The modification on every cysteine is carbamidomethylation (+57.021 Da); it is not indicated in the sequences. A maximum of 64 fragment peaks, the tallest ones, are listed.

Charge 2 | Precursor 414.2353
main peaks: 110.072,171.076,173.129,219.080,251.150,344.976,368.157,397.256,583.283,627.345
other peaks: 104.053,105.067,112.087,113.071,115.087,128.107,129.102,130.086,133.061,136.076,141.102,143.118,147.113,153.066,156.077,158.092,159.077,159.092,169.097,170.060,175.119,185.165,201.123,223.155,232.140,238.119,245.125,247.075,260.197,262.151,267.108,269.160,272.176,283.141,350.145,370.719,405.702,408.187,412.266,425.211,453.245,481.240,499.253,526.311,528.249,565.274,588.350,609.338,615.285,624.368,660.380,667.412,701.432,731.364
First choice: SITEHLK
Chance of being right: 95%
Modified residues: none | Elemental formula: C36H62N10O12 | Error: +1.4 ppm | Share of listed intensity explained: 59% | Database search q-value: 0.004 | Observed mass: 826.456 Da
Assigned peaks: H immonium = 110.072, y(1)-H2O = 129.102, y(1)-NH3 = 130.086, y(1) = 147.113, a(2) = 173.129, b(2) = 201.123, HL-CO internal = 223.155, HL internal = 251.150, y(2) = 260.197, EH internal = 267.108, TEH-H2O internal = 350.145, TEH internal = 368.157, y(6)++ = 370.719, y(3) = 397.256, ITEH internal = 481.240, y(5)-H2O = 609.338, y(5) = 627.345

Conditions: The analysed material came from Chlamydomonas reinhardtii. Sample conditions: strain: 21gr (CC-1690, mt+); genotype: wild type; material: cilia. Peptides were generated by digestion with trypsin. Recorded with HCD fragmentation (instrument: Q Exactive HF).